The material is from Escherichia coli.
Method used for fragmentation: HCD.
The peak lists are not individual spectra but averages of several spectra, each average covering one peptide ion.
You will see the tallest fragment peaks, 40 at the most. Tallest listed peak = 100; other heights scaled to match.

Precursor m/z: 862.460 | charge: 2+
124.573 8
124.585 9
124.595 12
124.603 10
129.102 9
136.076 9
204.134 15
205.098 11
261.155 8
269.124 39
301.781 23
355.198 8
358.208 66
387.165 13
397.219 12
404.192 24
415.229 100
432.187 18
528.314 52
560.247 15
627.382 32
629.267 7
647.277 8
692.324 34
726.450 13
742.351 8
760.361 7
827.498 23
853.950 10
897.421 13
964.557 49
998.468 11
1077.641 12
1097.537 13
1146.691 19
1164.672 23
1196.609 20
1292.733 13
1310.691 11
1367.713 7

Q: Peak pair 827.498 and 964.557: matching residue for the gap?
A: Observed difference: 137.059. Matching residue: histidine (H). Residue mass: 137.059.

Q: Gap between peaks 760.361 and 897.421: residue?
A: The observed gap, 137.060, agrees with the residue mass of histidine (H), 137.059.

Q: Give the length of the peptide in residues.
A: The peptide has 17 residues.

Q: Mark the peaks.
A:
- 204.134: y2
- 261.155: y3
- 358.208: y4
- 415.229: y5
- 528.314: y6
- 627.382: y7
- 726.450: y8
- 827.498: y9
- 964.557: y10
- 1077.641: y11
- 1164.672: y12
- 1292.733: y13
- 269.124: b3
- 432.187: b4
- 560.247: b5
- 647.277: b6
- 760.361: b7
- 897.421: b8
- 998.468: b9
- 1097.537: b10
- 1196.609: b11
- 129.102: y1-H2O
- 629.267: b6-H2O
- 742.351: b7-H2O
- 404.192: a4
- 853.950: p-NH3++
- 136.076: immonium Y

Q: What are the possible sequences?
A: PNGYQSIHTVVLGPGGK
Match confidence: 99%

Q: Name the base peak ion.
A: m/z 415.229 = y5; the last 5 residues (GPGGK), charge 1+.

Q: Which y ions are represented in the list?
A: y2, y3, y4, y5, y6, y7, y8, y9, y10, y11, y12 and y13.

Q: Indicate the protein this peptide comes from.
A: GTP pyrophosphokinase (relA, P0AG20), residues 316 to 332.

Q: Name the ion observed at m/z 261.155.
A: The ion observed at m/z 261.155 is y3. It represents the last 3 residues (GGK), charge 1+.